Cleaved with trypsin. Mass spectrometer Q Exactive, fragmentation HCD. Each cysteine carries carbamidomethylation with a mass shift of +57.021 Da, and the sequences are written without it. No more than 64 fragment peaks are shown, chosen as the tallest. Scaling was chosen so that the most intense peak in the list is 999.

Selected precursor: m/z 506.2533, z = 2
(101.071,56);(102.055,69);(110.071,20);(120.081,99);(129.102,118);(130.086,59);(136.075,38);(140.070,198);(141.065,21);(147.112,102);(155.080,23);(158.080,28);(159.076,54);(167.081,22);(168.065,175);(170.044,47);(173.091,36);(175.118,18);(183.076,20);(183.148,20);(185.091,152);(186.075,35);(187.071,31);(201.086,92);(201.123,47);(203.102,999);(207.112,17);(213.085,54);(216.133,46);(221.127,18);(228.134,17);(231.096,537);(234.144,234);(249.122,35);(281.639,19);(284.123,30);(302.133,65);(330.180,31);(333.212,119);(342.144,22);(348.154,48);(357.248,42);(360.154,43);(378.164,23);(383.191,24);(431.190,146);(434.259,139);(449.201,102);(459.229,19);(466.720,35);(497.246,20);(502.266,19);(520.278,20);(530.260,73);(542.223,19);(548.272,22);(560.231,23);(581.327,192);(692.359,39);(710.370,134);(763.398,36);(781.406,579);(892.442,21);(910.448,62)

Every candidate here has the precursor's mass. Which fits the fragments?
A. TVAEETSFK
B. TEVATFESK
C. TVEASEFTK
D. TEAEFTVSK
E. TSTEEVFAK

D, i.e. TEAEFTVSK.

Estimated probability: 0.99
Assignments:
m/z 147.112: y1
m/z 234.144: y2
m/z 333.212: y3
m/z 434.259: y4
m/z 581.327: y5
m/z 710.370: y6
m/z 781.406: y7
m/z 910.448: y8
m/z 231.096: b2
m/z 302.133: b3
m/z 129.102: y1-H2O
m/z 130.086: y1-NH3
m/z 216.133: y2-H2O
m/z 692.359: y6-H2O
m/z 763.398: y7-H2O
m/z 892.442: y8-H2O
m/z 213.085: b2-H2O
m/z 284.123: b3-H2O
m/z 560.231: b5-H2O
m/z 203.102: a2
m/z 497.246: parent-H2O^2
m/z 173.091: int. EA-CO
m/z 183.076: int. EA-H2O
m/z 201.086: int. EA
m/z 201.123: int. TV
m/z 221.127: int. FT-CO
m/z 249.122: int. FT
m/z 348.154: int. AEF
m/z 360.154: int. EFT-H2O
m/z 378.164: int. EFT
m/z 449.201: int. AEFT
m/z 102.055: imm. E
m/z 120.081: imm. F